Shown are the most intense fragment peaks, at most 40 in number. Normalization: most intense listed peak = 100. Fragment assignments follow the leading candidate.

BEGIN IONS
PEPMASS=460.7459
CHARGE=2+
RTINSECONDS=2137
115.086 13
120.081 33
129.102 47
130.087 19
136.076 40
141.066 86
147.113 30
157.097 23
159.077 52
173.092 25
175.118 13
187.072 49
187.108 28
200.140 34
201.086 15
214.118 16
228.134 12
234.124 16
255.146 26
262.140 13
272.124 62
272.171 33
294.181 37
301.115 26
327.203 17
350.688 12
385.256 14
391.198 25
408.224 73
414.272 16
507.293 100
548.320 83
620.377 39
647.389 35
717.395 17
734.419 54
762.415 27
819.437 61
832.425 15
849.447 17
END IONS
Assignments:
* 147.113 = y1
* 294.181 = y2
* 408.224 = y3
* 507.293 = y4
* 620.377 = y5
* 734.419 = y6
* 849.447 = y7
* 187.072 = b2
* 301.115 = b3
* 129.102 = y1-H2O
* 130.087 = y1-NH3
* 391.198 = y3-NH3
* 717.395 = y6-NH3
* 832.425 = y7-NH3
* 159.077 = a2
* 200.140 = int(NL-CO)
* 214.118 = int(VN)
* 228.134 = int(NL)
* 327.203 = int(NLV)
* 120.081 = imm. F
Top candidate: ADNLVNFK [firm]
PTMs: none
Molecular formula: C41H65N11O13
Calculated mass: 919.4763 Da
Error: +1.0 ppm
Backbone bonds with an ion: 7 of 7
Measured neutral mass: 919.477 Da
Probably co-isolated: VGDVYIPR, 2+, precursor 459.76. Ions: b2 157.097, y1 175.118, b3 272.124, y2 272.171, y3 385.256, y4 548.320, y5 647.389, y6 762.415, y7 819.437

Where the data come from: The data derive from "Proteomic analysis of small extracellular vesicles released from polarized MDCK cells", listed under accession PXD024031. organism=Canis lupus familiaris. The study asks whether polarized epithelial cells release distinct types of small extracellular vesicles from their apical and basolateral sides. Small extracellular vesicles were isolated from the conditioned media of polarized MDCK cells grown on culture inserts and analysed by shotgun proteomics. The peptides come from proteins digested with trypsin. Acquired on Q Exactive.